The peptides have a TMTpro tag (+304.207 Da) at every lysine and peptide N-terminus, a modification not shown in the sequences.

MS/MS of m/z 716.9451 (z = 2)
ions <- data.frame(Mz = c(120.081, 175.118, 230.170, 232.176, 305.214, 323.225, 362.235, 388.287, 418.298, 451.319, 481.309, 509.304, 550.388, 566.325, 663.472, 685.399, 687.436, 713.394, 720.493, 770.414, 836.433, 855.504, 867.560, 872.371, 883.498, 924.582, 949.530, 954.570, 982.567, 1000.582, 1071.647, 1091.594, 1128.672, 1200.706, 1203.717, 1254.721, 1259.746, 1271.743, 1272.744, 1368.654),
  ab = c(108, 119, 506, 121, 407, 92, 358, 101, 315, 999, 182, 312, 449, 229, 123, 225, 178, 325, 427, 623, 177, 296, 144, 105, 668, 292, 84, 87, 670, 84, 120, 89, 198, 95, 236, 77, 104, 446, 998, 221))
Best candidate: GFGFGLVK
Probability correct: 0.99
Next best: none
Calculated monoisotopic mass: 1431.8735 Da
Error: +1.5 ppm
Explained intensity: 62%
Bonds covered: 7 of 7
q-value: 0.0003
Assigned peaks:
- 120.081: imm. F
- 305.214: tag ion
- 362.235: b1
- 451.319: y1
- 481.309: a2
- 509.304: b2
- 550.388: y2
- 566.325: b3
- 663.472: y3
- 685.399: a4
- 713.394: b4
- 720.493: y4
- 770.414: b5
- 855.504: a6
- 867.560: y5
- 883.498: b6
- 924.582: y6
- 954.570: a7
- 982.567: b7
- 1071.647: y7

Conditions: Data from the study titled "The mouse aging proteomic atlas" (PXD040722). The sample is from Mus musculus. Recorded for this sample: strain: C57BL/6J; genotype: wild type; mixed in run: ages 6, 15, 24 and 30 months. Proteins were digested with trypsin. For these measurements the instrument was Orbitrap Fusion Lumos.